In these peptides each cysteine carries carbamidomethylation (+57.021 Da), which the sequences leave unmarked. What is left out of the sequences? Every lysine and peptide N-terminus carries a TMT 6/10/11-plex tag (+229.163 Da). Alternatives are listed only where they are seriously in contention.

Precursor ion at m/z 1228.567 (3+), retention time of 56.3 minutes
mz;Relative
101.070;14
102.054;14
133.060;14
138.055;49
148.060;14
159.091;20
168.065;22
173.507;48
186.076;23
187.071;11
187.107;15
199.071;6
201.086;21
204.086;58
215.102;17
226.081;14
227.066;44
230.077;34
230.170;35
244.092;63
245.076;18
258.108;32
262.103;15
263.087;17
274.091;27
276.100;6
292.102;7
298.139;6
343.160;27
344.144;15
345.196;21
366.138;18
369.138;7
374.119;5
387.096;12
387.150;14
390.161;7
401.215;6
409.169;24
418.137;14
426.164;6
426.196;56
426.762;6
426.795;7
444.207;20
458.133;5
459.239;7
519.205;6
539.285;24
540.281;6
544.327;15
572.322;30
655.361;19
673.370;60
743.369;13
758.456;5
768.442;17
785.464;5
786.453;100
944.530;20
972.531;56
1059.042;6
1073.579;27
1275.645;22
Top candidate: DNLTLWTSDM[Oxidation]QGDGEEQNKEALQDVEDE
P(correct): 90%
Elemental formula: C147[13C]8H241N37[15N]2O62S
Calculated monoisotopic mass: 3682.6834 Da
Matched intensity: 45%
Protein: 14-3-3 protein epsilon (YWHAE, P62258)
Taxon: Homo sapiens
Observed mass: 3682.679 Da
Order not shown by the fragments: S8-D9, M10-E26
Fragment annotation: 101.070 = immonium Q | 102.054 = immonium E | 148.060 = y1 | 159.091 = immonium W | 230.077 = internal-GDG | 230.170 = tag ion | 245.076 = y2-H2O | 263.087 = y2 | 343.160 = internal-QDV | 344.144 = internal-DVE | 345.196 = b1 | 369.138 = internal-EEQ-H2O | 374.119 = y3-H2O | 387.150 = internal-EEQ | 401.215 = internal-TLW | 459.239 = b2 | 544.327 = a3 | 572.322 = b3 | 655.361 = b4-H2O | 673.370 = b4 | 758.456 = a5 | 768.442 = b5-H2O | 786.453 = b5 | 972.531 = b6 | 1073.579 = b7 | 1275.645 = b9

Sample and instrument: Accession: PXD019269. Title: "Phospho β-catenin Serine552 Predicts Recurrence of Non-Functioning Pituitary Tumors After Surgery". The sample was prepared from Homo sapiens. The sample: material: pituitary tumour tissue; clinical group: non-functioning pituitary tumour; extract: TiO2 phosphopeptide enrichment; tmt channels: non-invasive/non-recurrent (126), invasive (127, 129), recurrent (130); fraction: bRPLC fraction 11. Digested with trypsin. Which instrument and fragmentation? LTQ Orbitrap and HCD.